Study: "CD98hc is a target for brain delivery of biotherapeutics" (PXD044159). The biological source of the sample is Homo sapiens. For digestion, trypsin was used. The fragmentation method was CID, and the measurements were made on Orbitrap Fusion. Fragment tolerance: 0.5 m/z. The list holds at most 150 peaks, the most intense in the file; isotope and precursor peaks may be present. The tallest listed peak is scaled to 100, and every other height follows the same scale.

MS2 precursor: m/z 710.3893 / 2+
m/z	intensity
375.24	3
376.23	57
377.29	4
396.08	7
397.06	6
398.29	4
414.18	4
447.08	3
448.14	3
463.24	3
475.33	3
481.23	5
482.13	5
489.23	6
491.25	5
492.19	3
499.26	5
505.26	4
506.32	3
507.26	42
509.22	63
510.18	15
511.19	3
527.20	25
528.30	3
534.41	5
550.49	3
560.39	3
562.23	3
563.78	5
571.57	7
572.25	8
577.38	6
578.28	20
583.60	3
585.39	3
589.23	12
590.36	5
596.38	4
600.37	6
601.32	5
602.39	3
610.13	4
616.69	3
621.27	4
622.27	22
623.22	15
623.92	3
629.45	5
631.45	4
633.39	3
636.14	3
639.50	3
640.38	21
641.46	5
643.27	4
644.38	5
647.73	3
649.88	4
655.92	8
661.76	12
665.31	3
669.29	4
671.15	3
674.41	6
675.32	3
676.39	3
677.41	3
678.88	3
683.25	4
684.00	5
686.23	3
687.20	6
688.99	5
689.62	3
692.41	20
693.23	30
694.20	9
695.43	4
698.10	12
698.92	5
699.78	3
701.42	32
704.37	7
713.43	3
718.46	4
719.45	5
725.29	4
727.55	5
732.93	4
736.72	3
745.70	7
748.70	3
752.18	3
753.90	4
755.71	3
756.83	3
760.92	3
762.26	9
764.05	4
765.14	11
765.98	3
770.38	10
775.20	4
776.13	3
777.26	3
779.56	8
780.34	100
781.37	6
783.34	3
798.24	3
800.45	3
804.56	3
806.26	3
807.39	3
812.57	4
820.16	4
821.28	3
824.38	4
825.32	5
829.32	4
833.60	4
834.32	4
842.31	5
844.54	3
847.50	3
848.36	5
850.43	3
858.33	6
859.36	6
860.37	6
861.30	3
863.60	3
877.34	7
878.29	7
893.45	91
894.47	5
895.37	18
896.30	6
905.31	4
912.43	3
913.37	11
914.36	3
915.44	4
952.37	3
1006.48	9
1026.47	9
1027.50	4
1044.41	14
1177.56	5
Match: EIGNIISDAMK[TMT6plex]
Chance of being right: 99%
Other candidates: -
Chemical formula: C58[13C]4H107N14[15N]O20S; Monoisotopic mass: 1418.7642 Da; Precursor error: -0.1 ppm; Bond coverage: 8 of 10; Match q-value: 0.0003; From protein: 60 kDa heat shock protein, mitochondrial (HSPD1, P10809); Location: 181-191; Neutral mass: 1418.764 Da; Order taken from the database: E1-I2, G3-N4
Annotated peaks: y_1 = 376.23 | y_1 M+1 = 377.29 | b_4-H2O = 396.08 | b_4 = 414.18 | y_2 = 507.26 | b_5-H2O = 509.22 | b_5 = 527.20 | b_5 M+1 = 528.30 | y_3 = 578.28 | y_9^2+ = 589.23 | b_6-H2O = 622.27 | b_6 = 640.38 | b_6 M+1 = 641.46 | y_4 = 693.23 | y_4 M+1 = 694.20 | p-H2O^2+ = 701.42 | y_5-H2O = 762.26 | y_5 = 780.34 | y_5 M+1 = 781.37 | b_8-H2O = 824.38 | b_8-NH3 = 825.32 | b_8 = 842.31 | y_6 = 893.45 | y_6 M+1 = 894.47 | b_9-H2O = 895.37 | b_9 = 913.37 | b_9 M+1 = 914.36 | y_7 = 1006.48 | b_10-H2O = 1026.47 | b_10 = 1044.41 | y_9 = 1177.56